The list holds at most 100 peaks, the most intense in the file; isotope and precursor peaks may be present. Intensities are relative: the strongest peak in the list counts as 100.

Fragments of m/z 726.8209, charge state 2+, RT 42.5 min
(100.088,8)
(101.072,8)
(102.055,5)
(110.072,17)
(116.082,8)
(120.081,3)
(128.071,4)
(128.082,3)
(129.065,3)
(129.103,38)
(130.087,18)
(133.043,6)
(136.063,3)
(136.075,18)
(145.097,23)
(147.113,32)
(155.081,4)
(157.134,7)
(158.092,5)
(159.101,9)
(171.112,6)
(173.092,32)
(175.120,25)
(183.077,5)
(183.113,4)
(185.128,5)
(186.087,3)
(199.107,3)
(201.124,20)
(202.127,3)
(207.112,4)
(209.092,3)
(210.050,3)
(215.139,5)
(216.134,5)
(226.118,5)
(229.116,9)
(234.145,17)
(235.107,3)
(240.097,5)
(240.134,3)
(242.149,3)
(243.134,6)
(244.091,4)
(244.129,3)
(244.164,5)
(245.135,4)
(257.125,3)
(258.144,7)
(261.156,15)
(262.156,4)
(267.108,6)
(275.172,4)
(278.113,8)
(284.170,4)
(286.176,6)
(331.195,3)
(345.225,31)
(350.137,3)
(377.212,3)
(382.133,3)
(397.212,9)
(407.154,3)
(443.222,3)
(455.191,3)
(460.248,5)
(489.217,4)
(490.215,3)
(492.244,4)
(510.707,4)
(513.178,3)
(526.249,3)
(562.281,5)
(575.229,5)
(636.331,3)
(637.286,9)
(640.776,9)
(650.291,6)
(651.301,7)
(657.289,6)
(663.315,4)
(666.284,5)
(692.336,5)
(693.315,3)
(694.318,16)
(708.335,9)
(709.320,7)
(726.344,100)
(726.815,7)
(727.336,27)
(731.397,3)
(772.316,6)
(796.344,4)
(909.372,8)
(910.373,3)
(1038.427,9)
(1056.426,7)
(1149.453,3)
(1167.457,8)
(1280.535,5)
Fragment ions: 129.103 = y1-H2O, 147.113 = y1, 173.092 = b2, 145.097 = a2, 136.075 = immonium Y, 130.087 = y1-NH3, 110.072 = immonium H, 234.145 = y2, 640.776 = y10++, 1038.427 = y8, 397.212 = y3, 909.372 = y7, 1167.457 = y9, 1056.426 = b9, 726.815 = precursor++, 657.289 = y5, 286.176 = b3, 772.316 = y6, 102.055 = immonium E, 216.134 = y2-H2O, 1280.535 = y10, 575.229 = y9-H2O++, 663.315 = b6-H2O, 510.707 = y8-H2O++, 796.344 = b7, 155.081 = b2-H2O, 513.178 = internal EHDM, 455.191 = y7++, 1149.453 = y9-H2O, 526.249 = y4, 910.373 = y7 13C, 382.133 = internal EHD
Rank 1: TALEEHDMEYSK (prob. 0.99)
Formula: C61H93N15O24S | Theoretical neutral mass: 1451.6239 Da | Explained intensity: 38% | Cleavages seen: 10 of 11 | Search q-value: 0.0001 | From protein: Mitochondrial Ribosomal Protein, Large (mrpl-20, Q9NAG2) | Protein positions: 85-96 | Protein's organism: Caenorhabditis elegans

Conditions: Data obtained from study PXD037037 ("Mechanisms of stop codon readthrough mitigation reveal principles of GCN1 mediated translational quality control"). The study's record names Caenorhabditis elegans and Homo sapiens. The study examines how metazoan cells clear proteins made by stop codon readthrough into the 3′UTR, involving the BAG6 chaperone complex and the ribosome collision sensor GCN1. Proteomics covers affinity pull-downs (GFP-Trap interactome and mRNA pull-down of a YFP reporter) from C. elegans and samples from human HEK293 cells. Digestion was done with trypsin. Instrument: Q Exactive HF (fragmentation by HCD).